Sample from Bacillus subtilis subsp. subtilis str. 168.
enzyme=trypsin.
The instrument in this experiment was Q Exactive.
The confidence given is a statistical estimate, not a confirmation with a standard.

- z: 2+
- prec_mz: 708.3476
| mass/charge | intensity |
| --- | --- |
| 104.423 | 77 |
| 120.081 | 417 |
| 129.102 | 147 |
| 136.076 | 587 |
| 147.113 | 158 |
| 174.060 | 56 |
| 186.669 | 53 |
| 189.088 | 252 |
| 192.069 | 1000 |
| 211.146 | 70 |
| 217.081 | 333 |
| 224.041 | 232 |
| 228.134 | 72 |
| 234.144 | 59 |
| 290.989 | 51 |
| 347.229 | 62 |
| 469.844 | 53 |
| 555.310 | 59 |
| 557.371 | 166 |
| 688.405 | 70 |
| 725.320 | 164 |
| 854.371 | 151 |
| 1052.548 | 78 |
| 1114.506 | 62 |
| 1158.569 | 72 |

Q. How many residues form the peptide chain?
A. Residue count: 12.

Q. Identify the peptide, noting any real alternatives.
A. SEFSYNMPLLSK (confident, 99%)

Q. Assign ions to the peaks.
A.
147.113,y_1
234.144,y_2
347.229,y_3
557.371,y_5
688.405,y_6
1052.548,y_9
217.081,b_2
129.102,y_1-H2O
189.088,a_2
211.146,int. PL
120.081,immonium F
136.076,immonium Y

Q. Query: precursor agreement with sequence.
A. m/z calculated: 708.3474. Resulting error: +0.3 ppm.

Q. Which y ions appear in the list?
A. y1, y2, y3, y5, y6 and y9.

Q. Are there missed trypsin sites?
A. None present.

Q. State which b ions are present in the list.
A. b2.